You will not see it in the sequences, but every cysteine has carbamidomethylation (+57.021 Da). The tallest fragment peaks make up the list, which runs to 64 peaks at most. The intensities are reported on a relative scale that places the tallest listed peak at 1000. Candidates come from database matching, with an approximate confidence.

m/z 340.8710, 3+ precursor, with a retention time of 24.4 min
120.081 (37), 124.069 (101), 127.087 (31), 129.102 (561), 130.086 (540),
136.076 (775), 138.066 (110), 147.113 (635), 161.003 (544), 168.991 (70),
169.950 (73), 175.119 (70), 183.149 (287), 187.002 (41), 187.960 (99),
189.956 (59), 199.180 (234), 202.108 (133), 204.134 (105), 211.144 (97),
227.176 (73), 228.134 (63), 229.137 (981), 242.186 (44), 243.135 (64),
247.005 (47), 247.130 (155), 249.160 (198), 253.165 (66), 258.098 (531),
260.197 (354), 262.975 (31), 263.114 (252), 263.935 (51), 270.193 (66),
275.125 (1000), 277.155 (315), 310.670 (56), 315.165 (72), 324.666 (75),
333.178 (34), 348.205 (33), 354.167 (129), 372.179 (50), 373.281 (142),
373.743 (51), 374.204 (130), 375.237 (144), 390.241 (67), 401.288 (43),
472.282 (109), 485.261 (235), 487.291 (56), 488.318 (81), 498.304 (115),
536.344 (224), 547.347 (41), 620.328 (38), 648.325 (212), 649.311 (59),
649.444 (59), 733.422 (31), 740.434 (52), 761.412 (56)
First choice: HHPLYLIK
ID confidence: 99%
Lower-ranked matches: none in contention
Modifications: none; Formula: C50H77N13O10; Monoisotopic mass: 1019.5916 Da; Precursor mass error: -0.5 ppm; Bond coverage: 6 of 7; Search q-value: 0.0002
Fragment annotation:
147.113  y1
260.197  y2
373.281  y3
536.344  y4
373.743  y6++
275.125  b2
138.066  b2++
372.179  b3
485.261  b4
243.135  b4++
648.325  b5
324.666  b5++
761.412  b6
129.102  y1-H2O
130.086  y1-NH3
242.186  y2-H2O
354.167  b3-H2O
247.130  a2
620.328  a5
183.149  int PL-CO
199.180  int LI-CO
211.144  int PL
227.176  int LI
249.160  int LY-CO
277.155  int LY
348.205  int HPL
390.241  int LYL
487.291  int PLYL
136.076  immonium Y

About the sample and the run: Sample conditions: organism: Metallosphaera javensis and Candidatus Micrarchaeota ARM-1; material: whole cells; treatment: co-culture with symbiont ARM-1. Proteolysis was carried out with trypsin. MS/MS on Orbitrap Exploris 480, fragmentation by HCD.